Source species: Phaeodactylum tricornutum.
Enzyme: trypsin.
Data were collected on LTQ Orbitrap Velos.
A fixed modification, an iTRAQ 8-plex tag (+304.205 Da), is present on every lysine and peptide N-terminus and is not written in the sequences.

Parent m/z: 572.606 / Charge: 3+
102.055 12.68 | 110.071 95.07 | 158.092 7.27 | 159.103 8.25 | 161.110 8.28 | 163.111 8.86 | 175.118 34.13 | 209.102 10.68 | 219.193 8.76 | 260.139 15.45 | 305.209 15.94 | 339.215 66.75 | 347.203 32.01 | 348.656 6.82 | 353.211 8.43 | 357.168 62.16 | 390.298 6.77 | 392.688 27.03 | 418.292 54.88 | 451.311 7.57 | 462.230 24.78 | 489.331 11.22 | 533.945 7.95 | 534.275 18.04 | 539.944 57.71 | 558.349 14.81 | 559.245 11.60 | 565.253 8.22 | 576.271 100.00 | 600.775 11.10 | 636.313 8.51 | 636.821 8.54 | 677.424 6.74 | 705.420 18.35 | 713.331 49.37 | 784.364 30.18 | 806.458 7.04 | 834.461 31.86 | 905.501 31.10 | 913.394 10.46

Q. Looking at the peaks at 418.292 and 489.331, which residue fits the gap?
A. A difference of 71.039 is observed; it matches alanine (A), residue mass 71.037.

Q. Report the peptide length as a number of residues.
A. The peptide has 12 residues.

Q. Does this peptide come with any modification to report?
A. Affirmative: phosphorylation on S3.

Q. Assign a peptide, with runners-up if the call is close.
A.
1. IAS[+79.9663]FEAHNDATR (firm, 99%)

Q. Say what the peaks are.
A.
102.055	imm(E)
110.071	imm(H)
158.092	y1-NH3
175.118	y1
209.102	int AH
305.209	whole tag
347.203	y3
348.656	y6-NH3++
357.168	y6++
390.298	a1
392.688	y7++
418.292	b1
462.230	y4
489.331	b2
539.944	parent-H3PO4+++
558.349	b3-H3PO4
559.245	y5-NH3
565.253	y10-H3PO4++
576.271	y5
600.775	y11-H3PO4++
636.313	b9-H3PO4++
705.420	b4-H3PO4
713.331	y6
784.364	y7
834.461	b5-H3PO4
905.501	b6-H3PO4
913.394	y8

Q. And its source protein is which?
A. Uncharacterized protein (PHATR_46635, B5Y3A5), residues 93 to 104.

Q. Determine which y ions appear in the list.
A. y1, y3, y4, y5, y6, y7 and y8.